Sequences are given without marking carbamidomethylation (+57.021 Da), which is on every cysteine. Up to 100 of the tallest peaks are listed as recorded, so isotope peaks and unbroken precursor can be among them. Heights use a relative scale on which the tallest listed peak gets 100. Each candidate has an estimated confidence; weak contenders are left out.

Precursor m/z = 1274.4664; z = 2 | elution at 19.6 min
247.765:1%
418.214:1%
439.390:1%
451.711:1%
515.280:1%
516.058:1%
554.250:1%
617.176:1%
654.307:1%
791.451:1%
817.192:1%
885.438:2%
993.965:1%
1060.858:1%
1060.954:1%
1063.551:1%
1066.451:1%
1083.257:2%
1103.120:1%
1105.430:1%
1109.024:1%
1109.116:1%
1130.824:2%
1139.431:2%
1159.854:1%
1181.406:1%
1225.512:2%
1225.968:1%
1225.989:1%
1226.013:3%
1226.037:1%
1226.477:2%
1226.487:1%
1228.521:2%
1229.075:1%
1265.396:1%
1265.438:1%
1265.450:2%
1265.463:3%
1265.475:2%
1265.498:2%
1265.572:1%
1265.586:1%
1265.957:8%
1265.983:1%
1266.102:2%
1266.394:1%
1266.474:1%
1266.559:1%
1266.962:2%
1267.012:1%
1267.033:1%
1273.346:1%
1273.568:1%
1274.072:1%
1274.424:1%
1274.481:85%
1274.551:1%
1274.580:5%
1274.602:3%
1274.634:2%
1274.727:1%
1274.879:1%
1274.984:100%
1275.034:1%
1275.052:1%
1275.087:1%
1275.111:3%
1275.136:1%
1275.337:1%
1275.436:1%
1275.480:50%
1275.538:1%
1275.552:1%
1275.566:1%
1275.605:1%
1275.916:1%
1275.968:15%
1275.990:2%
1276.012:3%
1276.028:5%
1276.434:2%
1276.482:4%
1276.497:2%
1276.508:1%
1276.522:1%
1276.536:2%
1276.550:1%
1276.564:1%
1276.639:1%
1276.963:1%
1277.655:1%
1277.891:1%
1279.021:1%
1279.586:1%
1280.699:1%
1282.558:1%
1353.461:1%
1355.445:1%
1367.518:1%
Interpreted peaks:
y5 515.280
y9 885.438
y10 +T[Phospho] 1066.451
y13 +GDE 1367.518
b9 1181.406
b11 +GD 1353.461
precursor-18^2+ 1265.463
precursor-17^2+ 1265.957
precursor^2+ 1274.481
Rank 1: EEDEPEERS[Phospho]GDET[Phospho]PGSEVPGDK
Posterior probability: 60%

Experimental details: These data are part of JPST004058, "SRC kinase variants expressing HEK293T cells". Derived from Homo sapiens. Conditions of this sample: strain: HEK293T; material: cell lysate; extract: TiO2 phosphopeptide enrichment; genotype: GFP only (control). The enzyme used for digestion was trypsin.